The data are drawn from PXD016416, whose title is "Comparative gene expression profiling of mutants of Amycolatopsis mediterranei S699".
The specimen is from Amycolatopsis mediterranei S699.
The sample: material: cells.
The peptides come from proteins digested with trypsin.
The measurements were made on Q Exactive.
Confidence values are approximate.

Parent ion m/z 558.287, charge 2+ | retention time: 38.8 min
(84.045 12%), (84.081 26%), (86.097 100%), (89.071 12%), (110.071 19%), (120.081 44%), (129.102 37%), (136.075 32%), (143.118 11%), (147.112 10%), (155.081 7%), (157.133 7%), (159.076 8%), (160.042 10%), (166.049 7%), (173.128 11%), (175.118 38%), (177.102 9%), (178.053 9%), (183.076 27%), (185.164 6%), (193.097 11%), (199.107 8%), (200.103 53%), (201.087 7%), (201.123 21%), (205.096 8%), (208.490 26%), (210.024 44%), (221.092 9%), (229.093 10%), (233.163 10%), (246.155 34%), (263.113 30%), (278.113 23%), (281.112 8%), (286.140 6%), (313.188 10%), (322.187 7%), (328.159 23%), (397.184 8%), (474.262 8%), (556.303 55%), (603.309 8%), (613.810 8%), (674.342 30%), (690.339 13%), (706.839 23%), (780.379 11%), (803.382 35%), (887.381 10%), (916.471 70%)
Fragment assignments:
mz,ion
175.118,y(1)
246.155,y(2)
474.262,y(4)
603.309,y(5)
674.342,y(6)
803.382,y(7)
916.471,y(8)
200.103,b(2)
313.188,b(3)
183.076,b(2)-NH3
84.045,imm. E-H2O
86.097,imm. L/I
Interpretation: AQLEAEIDAR
P(correct): 0.99
Molecular formula: C46H78N14O18 | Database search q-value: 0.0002 | Taxon: Amycolatopsis mediterranei | Neutral mass: 1114.559 Da | Order not shown by the fragments: A1-Q2, I7-D8